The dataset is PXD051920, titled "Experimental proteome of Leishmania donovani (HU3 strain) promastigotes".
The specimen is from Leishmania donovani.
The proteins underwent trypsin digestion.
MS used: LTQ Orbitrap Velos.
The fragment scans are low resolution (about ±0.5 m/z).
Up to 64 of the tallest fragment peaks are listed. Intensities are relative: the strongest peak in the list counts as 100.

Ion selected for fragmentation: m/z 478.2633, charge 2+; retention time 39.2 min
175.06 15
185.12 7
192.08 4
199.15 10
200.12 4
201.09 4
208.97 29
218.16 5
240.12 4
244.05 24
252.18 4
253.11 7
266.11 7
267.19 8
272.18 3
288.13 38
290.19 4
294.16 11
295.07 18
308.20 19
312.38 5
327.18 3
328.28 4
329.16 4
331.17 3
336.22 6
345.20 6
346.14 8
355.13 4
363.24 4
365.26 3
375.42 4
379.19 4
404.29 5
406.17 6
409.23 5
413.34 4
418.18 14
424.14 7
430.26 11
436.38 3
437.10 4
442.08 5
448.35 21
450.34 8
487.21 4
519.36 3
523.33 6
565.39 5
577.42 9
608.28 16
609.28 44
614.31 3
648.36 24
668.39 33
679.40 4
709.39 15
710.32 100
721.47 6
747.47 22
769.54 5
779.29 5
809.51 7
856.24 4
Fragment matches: b2 (208.97) | y6 (648.36) | y7 (747.47) | b3 (308.20) | y1 (175.06) | y4 (430.26) | y5 (577.42) | b6-H2O (565.39) | b4 (379.19) | b3-H2O (290.19) | y2 (272.18)
Candidate: AHVAFGTPR (firm)
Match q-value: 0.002; Observed mass: 954.512 Da